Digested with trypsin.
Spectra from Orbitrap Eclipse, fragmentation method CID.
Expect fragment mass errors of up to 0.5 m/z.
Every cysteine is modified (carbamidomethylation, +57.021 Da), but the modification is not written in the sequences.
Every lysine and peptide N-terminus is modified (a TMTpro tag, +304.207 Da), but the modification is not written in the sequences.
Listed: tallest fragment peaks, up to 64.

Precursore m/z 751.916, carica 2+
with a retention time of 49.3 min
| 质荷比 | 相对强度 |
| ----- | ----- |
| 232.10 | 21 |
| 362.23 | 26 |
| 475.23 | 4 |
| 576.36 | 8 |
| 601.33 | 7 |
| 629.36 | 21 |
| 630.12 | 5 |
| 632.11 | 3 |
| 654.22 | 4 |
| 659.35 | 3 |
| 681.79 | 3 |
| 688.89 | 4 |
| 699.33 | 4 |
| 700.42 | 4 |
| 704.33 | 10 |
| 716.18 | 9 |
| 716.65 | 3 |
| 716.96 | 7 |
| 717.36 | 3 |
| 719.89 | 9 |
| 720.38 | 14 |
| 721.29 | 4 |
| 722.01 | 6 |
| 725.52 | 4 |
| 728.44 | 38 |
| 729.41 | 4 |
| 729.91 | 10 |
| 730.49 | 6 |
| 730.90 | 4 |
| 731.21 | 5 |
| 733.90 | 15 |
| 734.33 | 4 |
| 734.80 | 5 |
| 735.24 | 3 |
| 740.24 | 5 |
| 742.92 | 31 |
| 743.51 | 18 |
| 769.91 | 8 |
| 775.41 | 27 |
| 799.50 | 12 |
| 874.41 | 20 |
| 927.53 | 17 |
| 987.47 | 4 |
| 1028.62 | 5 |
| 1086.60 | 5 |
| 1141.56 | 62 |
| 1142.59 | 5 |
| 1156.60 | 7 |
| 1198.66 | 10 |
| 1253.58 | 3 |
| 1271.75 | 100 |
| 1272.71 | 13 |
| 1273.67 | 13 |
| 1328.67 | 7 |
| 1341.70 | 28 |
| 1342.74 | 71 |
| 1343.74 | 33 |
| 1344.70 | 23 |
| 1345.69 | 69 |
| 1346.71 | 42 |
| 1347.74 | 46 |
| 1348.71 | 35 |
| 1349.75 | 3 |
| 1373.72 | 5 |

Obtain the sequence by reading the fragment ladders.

Precursor: m/z 751.916; charge: 2+; neutral mass: 1501.817 Da.

With water plus a proton (19.018) as the starting point, the y ladder from the C-terminus reads:
y2 232.10: +213.08 = a mass that would fit G + R, or N + V
y4 475.23: +243.13 = a mass that would fit D + Q, or E + N, or G + W, or R + S
y5 576.36: +101.13 = T
y6 704.33: +127.97 = Q
y7 775.41: +71.08 = A
y8 874.41: +99.00 = V
y9 987.47: +113.06 = L/I
y11 1141.56: +154.09 = a mass that would fit G + P
What is left from the last y ion to MH+: 361.26 = G with the terminal +304.21

Take a proton (1.007) as the start and read the b series from the N-terminus:
b1 362.23: +361.22 = G with the terminal +304.21
b 629.36: +267.13 = a gap, not read here
b 728.44: +99.08 = V
b 799.50: +71.06 = A
b 927.53: +128.03 = Q
b 1028.62: +101.09 = T
b 1156.60: +127.98 = Q
b 1271.75: +115.15 = D
b 1328.67: +56.92 = G
From: last b ion; to: whole peptide (MH+ - H2O); difference: 156.14 = R

So far the sequence reads G(154.09 Da)LVAQTQDGR, with masses in place of the unread parts. L stands for leucine or isoleucine, which have the same mass.

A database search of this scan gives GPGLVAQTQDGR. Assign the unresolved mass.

154.09 Da is PG, whose residues add up to 154.074.
Its calculated mass is 1501.817 Da, and the precursor gives 1501.817.

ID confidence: 99%
Annotation: 232.10 [y2], 362.23 [b1], 475.23 [y4], 576.36 [y5], 601.33 [a4], 629.36 [b4], 704.33 [y6], 728.44 [b5], 729.41 [b5 isotope], 742.92 [precursor-H2O^2], 775.41 [y7], 799.50 [b6], 874.41 [y8], 927.53 [b7], 987.47 [y9], 1028.62 [b8], 1141.56 [y11], 1142.59 [y11 isotope], 1156.60 [b9], 1253.58 [b10-H2O], 1271.75 [b10], 1272.71 [b10 isotope], 1328.67 [b11]